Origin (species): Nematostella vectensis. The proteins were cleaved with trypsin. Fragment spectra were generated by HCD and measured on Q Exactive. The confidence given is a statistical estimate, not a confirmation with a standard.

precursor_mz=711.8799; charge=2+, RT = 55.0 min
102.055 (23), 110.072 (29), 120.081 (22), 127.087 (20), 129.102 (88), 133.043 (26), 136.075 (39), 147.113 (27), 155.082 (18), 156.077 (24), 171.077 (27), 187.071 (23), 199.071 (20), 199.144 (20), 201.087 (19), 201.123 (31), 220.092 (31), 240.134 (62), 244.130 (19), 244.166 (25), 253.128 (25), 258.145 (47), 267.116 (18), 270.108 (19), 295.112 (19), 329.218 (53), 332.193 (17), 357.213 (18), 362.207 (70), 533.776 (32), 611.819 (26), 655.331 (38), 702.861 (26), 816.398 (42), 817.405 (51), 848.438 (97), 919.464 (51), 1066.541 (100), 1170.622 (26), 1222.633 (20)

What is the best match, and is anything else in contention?
LSGVFAPRPSTGPH
How sure: confident, 99%
Next best: none

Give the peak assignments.
imm(H) 110.072, imm(F) 120.081, int GP-CO 127.087, int GP 155.082, y1+ 156.077, b2+ 201.123, b3-H2O+ 240.134, int SGV 244.130, y2+ 253.128, b3+ 258.145, a4+ 329.218, b4+ 357.213, y10++ 533.776, y12++ 611.819, y13++ 655.331, y8+ 848.438, y9+ 919.464, y10+ 1066.541, b12+ 1170.622, y12+ 1222.633

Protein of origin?
40S ribosomal protein S4 (NEMVEDRAFT_v1g173646, A7SRV8), residues 23 to 36.

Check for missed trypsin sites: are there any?
Missed sites: 0.

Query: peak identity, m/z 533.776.
The signal at m/z 533.776 is annotated y10++: the last 10 residues (FAPRPSTGPH), charge 2+.